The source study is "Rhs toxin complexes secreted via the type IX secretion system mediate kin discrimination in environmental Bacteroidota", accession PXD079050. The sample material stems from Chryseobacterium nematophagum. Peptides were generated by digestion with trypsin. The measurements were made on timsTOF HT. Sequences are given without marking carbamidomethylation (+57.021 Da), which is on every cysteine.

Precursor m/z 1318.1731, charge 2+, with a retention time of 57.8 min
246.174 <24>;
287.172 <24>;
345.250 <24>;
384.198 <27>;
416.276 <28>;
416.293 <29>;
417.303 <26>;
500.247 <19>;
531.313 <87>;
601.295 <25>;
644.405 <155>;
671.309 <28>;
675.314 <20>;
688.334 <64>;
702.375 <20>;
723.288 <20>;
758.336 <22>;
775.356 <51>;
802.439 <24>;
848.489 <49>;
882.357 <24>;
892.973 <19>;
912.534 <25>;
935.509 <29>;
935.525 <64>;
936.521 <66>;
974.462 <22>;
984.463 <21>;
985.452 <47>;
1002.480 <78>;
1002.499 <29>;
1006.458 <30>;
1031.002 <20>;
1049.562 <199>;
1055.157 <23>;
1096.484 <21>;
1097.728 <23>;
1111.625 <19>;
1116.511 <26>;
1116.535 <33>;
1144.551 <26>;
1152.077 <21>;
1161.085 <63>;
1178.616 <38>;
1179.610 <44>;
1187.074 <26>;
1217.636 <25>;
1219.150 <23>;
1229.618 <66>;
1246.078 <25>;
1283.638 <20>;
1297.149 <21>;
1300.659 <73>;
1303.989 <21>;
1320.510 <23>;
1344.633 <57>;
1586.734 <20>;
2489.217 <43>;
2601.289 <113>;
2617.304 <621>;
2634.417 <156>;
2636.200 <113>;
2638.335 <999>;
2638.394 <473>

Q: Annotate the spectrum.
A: 345.250 is y_3 | 416.293 is y_4 | 531.313 is y_5 | 644.405 is y_6 | 848.489 is y_8 | 935.525 is y_9 | 1049.562 is y_10 | 1178.616 is y_11 | 1161.085 is y_22(2+) | 1217.636 is y_23(2+) | 688.334 is b_7 | 775.356 is b_8 | 1002.480 is b_10 | 1116.535 is b_11 | 1229.618 is b_12 | 1344.633 is b_13 | 2489.217 is b_24 | 1152.077 is y_22-18(2+) | 671.309 is b_7-17 | 758.336 is b_8-17 | 984.463 is b_10-18 | 985.452 is b_10-17 | 287.172 is a_3 | 936.521 is y_9 isotope | 1179.610 is y_11 isotope

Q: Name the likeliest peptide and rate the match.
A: SNISTNASNLNLDLENSGFLDAVVK
Probability: 99%
Lower-ranked matches: n/a

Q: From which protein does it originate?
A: Uncharacterized protein (D1632_04670, A0A3M7LD73), residues 112 to 136 (other genes whose proteins hold it: 1).

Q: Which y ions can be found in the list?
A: y3, y4, y5, y6, y8, y9, y10, y11, y22 and y23.